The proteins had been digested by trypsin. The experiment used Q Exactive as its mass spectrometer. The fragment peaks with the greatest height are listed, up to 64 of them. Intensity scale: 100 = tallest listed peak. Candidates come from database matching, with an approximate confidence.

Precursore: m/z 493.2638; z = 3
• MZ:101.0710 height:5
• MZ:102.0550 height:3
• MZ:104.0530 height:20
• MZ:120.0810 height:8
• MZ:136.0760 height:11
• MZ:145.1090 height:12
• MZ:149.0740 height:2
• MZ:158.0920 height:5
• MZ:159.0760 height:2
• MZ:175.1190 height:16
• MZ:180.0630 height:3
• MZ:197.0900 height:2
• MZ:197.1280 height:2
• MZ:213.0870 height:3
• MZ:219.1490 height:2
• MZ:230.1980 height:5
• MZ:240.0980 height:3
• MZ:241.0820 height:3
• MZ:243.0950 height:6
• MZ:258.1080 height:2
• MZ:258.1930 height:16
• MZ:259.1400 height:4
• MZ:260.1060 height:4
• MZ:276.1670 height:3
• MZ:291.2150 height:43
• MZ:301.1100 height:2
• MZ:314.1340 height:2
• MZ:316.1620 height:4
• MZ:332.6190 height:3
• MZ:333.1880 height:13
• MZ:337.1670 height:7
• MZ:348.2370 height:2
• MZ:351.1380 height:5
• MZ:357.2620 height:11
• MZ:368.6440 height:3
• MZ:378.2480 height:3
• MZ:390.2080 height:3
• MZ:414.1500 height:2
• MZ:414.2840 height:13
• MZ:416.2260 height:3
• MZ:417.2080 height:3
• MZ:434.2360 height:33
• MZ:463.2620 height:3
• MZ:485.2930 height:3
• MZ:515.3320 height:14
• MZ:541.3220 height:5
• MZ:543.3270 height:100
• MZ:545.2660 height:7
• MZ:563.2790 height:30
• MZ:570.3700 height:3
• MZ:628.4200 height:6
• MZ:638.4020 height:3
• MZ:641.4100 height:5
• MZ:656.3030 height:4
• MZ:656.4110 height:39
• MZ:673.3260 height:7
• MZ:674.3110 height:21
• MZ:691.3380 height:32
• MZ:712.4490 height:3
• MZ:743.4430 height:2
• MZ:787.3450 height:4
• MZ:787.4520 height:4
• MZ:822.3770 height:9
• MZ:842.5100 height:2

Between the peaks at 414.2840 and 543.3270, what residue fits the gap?
A gap of 129.0430 fits glutamate (E), residue mass 129.0426.

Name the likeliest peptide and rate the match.
(+144.10)-LVGEIMQETGTR [0.99]

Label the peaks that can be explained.
101.0710 = Q immonium | 102.0550 = E immonium | 104.0530 = M immonium | 145.1090 = intact tag | 158.0920 = y1-NH3 | 159.0760 = internal-TG | 175.1190 = y1 | 230.1980 = a1 | 240.0980 = internal-QE-H2O | 258.1080 = internal-QE | 258.1930 = b1 | 259.1400 = y2-NH3 | 260.1060 = internal-MQ | 276.1670 = y2 | 316.1620 = y3-NH3 | 333.1880 = y3 | 337.1670 = y6-H2O++ | 357.2620 = b2 | 414.2840 = b3 | 416.2260 = y4-H2O | 417.2080 = y4-NH3 | 434.2360 = y4 | 515.3320 = a4 | 543.3270 = b4 | 545.2660 = y5-H2O | 563.2790 = y5 | 628.4200 = a5 | 638.4020 = b5-H2O | 656.4110 = b5 | 673.3260 = y6-H2O | 674.3110 = y6-NH3 | 691.3380 = y6 | 787.4520 = b6 | 822.3770 = y7